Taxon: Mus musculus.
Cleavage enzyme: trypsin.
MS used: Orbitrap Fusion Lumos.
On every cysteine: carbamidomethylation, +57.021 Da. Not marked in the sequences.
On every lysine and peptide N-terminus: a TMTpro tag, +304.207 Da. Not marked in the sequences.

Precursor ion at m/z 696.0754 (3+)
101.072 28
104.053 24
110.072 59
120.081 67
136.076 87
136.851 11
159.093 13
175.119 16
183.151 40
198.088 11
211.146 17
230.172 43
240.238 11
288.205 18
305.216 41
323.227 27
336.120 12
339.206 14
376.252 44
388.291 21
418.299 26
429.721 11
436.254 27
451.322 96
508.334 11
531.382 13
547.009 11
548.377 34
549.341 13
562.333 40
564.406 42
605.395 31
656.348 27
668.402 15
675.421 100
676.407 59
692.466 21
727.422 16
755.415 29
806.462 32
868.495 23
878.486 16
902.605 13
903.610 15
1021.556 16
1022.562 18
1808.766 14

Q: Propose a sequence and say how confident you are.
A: AWLMASGYPLQLK
Conf.: 0.99

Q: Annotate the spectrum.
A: [(675.42, "b3"), (451.32, "y1"), (136.08, "imm. Y"), (376.25, "b1"), (564.41, "y2"), (305.22, "whole tag"), (562.33, "b2"), (806.46, "b4"), (101.07, "imm. Q"), (104.05, "imm. M"), (692.47, "y3"), (1022.56, "b7 isotope"), (1021.56, "b7"), (903.61, "y5 isotope"), (339.21, "PLQ internal"), (902.61, "y5"), (159.09, "imm. W")]

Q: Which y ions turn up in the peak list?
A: y1, y2, y3 and y5.

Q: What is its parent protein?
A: SURP and G-patch domain-containing protein 2 (Sugp2, Q8CH09), residues 523 to 535.

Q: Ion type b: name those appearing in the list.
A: b1, b2, b3, b4 and b7.